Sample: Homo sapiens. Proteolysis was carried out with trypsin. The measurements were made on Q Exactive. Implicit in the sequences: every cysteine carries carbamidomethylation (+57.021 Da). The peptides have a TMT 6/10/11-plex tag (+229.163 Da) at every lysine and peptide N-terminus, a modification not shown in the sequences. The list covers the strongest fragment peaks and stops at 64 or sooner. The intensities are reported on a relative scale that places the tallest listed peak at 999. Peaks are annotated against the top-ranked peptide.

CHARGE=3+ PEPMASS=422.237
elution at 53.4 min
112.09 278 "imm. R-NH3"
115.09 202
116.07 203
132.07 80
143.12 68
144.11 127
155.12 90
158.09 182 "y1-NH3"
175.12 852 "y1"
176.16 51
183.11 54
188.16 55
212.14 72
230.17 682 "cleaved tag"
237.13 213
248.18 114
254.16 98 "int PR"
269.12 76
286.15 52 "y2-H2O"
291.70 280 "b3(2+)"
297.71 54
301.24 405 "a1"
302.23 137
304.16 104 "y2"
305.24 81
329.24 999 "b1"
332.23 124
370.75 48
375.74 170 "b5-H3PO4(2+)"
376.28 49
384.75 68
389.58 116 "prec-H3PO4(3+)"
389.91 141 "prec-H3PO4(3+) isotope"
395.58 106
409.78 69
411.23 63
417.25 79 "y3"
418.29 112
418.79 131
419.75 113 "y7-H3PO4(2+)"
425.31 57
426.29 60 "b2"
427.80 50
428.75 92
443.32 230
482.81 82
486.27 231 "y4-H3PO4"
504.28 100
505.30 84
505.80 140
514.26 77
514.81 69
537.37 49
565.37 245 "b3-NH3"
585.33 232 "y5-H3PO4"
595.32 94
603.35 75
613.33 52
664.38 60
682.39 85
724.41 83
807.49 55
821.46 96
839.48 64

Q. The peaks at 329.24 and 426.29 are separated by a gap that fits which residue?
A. Taking the difference yields 97.05, in agreement with proline (P), residue mass 97.05.

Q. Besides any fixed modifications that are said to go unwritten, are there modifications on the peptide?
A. Yes, the peptide bears phosphorylation on S5.

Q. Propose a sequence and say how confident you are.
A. VPRVS(+79.97)LER
Est. probability: 99%
Alternative assignments: -

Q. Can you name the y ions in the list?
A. y1, y2 and y3.